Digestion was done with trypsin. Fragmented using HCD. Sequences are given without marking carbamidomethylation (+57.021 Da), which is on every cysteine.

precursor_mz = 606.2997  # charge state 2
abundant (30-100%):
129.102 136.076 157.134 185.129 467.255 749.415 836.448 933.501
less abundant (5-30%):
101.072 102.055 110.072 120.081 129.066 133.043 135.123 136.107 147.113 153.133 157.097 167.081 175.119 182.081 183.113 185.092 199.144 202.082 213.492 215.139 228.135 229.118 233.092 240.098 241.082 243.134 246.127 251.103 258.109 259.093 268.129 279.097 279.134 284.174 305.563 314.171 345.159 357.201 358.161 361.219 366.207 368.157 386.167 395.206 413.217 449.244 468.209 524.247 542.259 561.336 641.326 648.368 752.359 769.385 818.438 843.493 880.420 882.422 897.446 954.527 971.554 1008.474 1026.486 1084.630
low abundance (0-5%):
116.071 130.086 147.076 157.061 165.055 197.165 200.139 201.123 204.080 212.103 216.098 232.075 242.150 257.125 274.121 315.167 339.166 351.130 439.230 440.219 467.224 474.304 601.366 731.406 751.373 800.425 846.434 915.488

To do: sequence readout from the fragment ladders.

Neutral mass 1210.585 Da (precursor m/z 606.2997, 2+).

Here is the y series, read from the C-terminus and starting from water plus a proton (19.018):
y1 175.119: +156.101 = R
y3 361.219: +186.100 = possibly S + V (order not shown)
y4 474.304: +113.085 = L/I
y5 561.336: +87.032 = S
y6 648.368: +87.032 = S
y7 749.415: +101.047 = T
y8 836.448: +87.033 = S
y9 933.501: +97.053 = P
Last y ion to whole peptide (MH+): 278.09 = possibly D + Y, or F + M, or M + M(+15.99) (order not shown)

From these steps alone: (278.09 Da)PSTSSL(186.100 Da)R. Mass does not tell L from I, so L stands for either.

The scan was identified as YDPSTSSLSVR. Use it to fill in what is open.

- YD: calculated 278.090, observed 278.09
- SV: calculated 186.100, observed 186.100
The peptide's calculated mass is 1210.583 Da.

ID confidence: high, 99%
Ion assignments:
- imm(Y), 136.076
- y1, 175.119
- a2, 251.103
- b2, 279.097
- y3, 361.219
- y7-H2O²⁺, 366.207
- y9²⁺, 467.255
- y4, 474.304
- y5, 561.336
- y6, 648.368
- y7-H2O, 731.406
- y7, 749.415
- y8-H2O, 818.438
- y8, 836.448
- y9-H2O, 915.488
- y9, 933.501